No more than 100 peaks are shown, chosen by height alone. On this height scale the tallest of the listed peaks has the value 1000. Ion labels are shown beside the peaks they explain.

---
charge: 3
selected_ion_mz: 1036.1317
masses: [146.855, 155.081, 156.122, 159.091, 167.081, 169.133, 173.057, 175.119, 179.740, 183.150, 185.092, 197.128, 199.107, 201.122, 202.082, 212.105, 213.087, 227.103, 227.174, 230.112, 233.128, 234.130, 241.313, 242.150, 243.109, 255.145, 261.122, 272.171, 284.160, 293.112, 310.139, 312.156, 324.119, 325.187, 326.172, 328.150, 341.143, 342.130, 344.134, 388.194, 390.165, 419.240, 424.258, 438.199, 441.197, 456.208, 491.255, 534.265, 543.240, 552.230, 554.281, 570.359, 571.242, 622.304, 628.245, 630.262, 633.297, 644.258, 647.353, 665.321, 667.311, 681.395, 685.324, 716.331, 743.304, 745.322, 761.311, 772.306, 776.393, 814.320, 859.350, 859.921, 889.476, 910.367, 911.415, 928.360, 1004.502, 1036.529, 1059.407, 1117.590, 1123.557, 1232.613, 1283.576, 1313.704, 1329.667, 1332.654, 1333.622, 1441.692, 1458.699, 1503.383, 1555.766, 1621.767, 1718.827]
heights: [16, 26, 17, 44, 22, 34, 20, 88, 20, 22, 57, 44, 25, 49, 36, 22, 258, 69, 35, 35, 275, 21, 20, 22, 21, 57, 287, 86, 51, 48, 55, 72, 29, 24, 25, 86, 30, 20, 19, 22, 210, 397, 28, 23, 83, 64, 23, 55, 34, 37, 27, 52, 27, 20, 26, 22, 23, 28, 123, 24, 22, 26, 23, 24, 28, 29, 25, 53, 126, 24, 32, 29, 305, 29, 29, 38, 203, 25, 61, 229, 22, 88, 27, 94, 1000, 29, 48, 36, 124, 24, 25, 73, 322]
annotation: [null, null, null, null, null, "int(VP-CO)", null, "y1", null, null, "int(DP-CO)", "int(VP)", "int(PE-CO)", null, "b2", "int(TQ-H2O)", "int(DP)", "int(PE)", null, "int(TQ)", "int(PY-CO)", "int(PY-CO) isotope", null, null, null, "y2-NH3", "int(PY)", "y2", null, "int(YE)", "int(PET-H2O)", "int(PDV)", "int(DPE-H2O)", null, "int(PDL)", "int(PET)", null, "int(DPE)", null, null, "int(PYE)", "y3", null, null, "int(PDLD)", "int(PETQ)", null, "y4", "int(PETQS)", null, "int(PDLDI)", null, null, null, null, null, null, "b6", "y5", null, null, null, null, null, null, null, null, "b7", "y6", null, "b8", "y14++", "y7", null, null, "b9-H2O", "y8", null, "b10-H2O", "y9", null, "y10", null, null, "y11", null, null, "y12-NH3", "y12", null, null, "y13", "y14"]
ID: NSDPETQSSMPDVPYEPDLDIEIDFPR
Chance of being right: 0.99
Mods: none; Molecular formula: C134H200N32O51S; Precursor mass error: -0.9 ppm; Explained intensity: 80%; Cleavages seen: 18 of 26; Protein: Zinc finger MYM-type protein 2 (ZMYM2, Q9UBW7); Location: 986-1012; Organism: Homo sapiens; Residues the ladder does not order: N1-S2, D3-T6, S9-V13

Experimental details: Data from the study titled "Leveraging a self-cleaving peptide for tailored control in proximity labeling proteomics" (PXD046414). The sample was taken from Homo sapiens. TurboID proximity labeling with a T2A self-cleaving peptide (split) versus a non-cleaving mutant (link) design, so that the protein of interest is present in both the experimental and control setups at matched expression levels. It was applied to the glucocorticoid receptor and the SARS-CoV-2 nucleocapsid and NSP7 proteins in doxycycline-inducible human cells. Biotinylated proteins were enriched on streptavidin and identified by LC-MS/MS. Sample conditions: material: cells; extract: streptavidin pull-down of biotinylated proteins. Protein cleavage by trypsin. Analysis was carried out on Q Exactive HF. Note that fragments of known charge are reported as if singly charged.